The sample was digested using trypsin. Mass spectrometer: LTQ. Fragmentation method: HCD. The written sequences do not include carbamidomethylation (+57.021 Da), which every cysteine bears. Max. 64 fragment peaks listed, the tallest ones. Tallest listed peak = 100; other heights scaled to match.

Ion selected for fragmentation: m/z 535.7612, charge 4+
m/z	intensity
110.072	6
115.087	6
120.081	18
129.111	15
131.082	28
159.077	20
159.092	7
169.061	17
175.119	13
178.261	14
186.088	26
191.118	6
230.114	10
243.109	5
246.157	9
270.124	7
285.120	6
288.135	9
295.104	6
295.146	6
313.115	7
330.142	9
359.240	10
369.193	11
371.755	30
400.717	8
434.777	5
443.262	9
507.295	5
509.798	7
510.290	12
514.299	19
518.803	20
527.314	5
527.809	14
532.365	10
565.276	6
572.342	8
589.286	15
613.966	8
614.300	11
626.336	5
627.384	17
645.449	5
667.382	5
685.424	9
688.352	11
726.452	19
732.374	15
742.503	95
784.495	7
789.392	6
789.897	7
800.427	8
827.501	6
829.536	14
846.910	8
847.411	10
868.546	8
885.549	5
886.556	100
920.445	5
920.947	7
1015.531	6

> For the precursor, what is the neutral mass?
It is 2139.016 Da, since (m/z − 1.00728) × 4 gives that value.

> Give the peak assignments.
- y1 +R, 175.119
- y4 +HNY, 589.286
- y4++, 295.146
- y5 +V, 688.352
- y8 +DIV, 1015.531
- y10++ +HV, 626.336
- y12++ +PD, 732.374
- y13++ +N, 789.392
- y14++ +D, 846.910
- y15++ +F, 920.445
- y15+++, 613.966
- b2 +SA, 159.077
- b3 +A, 230.114
- a2, 131.082
- immonium H, 110.072
- immonium F, 120.081
- y15+++ M+1, 614.300
- y13++ M+1, 789.897
- y14++ M+1, 847.411
- y15++ M+1, 920.947

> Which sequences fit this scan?
SAAAFDNPDHVDIVVHNYR, probability 99%

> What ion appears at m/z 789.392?
It is y13++ at m/z 789.392: the last 13 residues (NPDHVDIVVHNYR), charge 2+.

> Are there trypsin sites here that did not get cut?
It has none.